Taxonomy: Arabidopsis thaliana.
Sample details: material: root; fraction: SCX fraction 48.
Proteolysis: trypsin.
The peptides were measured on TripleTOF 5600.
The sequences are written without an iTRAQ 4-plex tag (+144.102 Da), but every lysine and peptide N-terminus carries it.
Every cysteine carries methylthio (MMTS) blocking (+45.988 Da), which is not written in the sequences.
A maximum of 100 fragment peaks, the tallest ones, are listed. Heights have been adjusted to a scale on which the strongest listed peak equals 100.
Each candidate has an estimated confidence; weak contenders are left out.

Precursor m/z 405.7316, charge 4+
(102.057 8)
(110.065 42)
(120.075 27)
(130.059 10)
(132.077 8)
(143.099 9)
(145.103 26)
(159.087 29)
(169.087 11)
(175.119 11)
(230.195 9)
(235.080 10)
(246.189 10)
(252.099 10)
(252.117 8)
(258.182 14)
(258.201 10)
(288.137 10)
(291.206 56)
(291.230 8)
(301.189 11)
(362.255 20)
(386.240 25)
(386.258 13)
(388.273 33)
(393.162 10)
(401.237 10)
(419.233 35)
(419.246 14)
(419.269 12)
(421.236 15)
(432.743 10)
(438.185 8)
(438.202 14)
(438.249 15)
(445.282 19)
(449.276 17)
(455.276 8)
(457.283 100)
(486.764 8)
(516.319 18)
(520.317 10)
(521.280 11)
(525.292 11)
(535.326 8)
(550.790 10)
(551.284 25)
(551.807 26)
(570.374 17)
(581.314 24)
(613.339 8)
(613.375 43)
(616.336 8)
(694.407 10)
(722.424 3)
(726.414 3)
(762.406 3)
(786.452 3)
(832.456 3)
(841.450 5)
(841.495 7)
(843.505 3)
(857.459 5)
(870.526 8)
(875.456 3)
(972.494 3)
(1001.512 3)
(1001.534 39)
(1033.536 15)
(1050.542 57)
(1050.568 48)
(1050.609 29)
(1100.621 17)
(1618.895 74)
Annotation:
ion	m/z
y2	388.273
y3	445.282
y4	516.319
y5	613.375
y7(2+)	432.743
y8	1050.568
b2	386.258
b3	457.283
b4	570.374
y8-17	1033.536
a1	230.195
p-18(4+)	401.237
internal WNH	438.185
Sequence: LQAIWNHPAGPK - 0.80 or LQALWNHPAGPK - 0.10
Precursor neutral mass: 1618.897 Da